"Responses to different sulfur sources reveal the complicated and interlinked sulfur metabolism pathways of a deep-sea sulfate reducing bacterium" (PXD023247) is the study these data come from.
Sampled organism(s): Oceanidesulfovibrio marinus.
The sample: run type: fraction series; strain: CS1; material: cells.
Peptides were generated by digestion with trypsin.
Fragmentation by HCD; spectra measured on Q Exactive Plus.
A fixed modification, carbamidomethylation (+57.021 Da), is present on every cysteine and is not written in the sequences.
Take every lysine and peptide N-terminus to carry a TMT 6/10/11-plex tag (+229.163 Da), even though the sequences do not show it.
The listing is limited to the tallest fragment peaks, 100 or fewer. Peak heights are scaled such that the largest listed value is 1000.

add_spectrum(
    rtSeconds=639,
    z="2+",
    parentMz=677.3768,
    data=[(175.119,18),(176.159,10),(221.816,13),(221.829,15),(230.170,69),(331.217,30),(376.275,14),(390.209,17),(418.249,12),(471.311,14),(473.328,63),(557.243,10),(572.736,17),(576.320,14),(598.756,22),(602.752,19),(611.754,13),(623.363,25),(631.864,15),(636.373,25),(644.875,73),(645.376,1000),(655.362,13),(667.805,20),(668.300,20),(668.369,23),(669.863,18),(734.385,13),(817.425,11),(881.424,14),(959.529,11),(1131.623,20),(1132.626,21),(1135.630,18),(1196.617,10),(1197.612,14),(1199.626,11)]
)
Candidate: TSGTTGM[Oxidation]PK
Match probability: 0.90
Molecular formula: C51[13C]8H102N12[15N]2O19S
Bonds covered: 6 of 8
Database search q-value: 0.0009
Peaks accounted for:
y1	376.275
y2	473.328
b1	331.217
b2	418.249
b4	576.320
b6	734.385
b7	881.424
y8-CH4SO	959.529
b7-CH4SO	817.425
precursor-CH4SO++	645.376
precursor-H2O++	668.369
whole tag	230.170